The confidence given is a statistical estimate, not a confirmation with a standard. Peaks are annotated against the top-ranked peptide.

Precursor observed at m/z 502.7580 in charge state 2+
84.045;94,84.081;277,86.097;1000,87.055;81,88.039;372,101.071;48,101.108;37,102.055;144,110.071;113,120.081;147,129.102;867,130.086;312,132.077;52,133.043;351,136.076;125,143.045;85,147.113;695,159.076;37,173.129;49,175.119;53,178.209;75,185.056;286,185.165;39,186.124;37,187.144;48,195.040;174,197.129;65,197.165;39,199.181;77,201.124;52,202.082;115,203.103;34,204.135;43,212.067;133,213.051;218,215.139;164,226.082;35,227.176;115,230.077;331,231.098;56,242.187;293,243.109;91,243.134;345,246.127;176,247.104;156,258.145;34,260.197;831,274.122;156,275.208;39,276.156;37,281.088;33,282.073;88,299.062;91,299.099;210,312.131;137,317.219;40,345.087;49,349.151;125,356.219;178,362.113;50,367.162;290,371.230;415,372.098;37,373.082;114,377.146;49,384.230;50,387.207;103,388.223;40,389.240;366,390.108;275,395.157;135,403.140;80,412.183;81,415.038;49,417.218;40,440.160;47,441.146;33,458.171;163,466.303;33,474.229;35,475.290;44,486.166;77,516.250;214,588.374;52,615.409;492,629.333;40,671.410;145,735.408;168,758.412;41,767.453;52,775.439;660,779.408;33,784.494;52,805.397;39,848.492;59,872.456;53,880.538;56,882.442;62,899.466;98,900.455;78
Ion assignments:
y1 +K: 147.113
y2 +I: 260.197
y3 +E: 389.240
y5 +IL: 615.409
y6 +C(cam): 775.439
y6++: 388.223
b2 +DN: 230.077
b3 +C(cam): 390.108
y1-H2O: 129.102
y1-NH3: 130.086
y2-H2O: 242.187
y3-H2O: 371.230
y6-NH3: 758.412
y7-NH3: 872.456
b2-H2O: 212.067
b2-NH3: 213.051
b3-H2O: 372.098
b3-NH3: 373.082
b4-NH3: 486.166
a1: 88.039
a2: 202.082
a3: 362.113
internal IL-CO: 199.181
internal LE-CO: 215.139
internal IL: 227.176
internal LE: 243.134
internal C(cam)I-CO: 246.127
internal C(cam)I: 274.122
internal ILE: 356.219
internal C(cam)IL: 387.207
internal C(cam)ILE: 516.250
immonium E-H2O: 84.045
immonium K-NH3: 84.081
immonium L/I: 86.097
immonium N: 87.055
immonium K: 101.108
immonium E: 102.055
immonium C(cam): 133.043
Peptide call: DNC(cam)ILEIK
Posterior probability: 99%
Molecular formula: C42H73N11O15S
Matched intensity: 68%

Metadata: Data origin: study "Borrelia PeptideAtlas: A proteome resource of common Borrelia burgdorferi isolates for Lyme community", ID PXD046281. The sample comes from Borreliella burgdorferi. Sample details: run type: fraction series; strain: B31-5A4; extract: total proteome, high pH reversed-phase fractionation; fraction: fraction 10.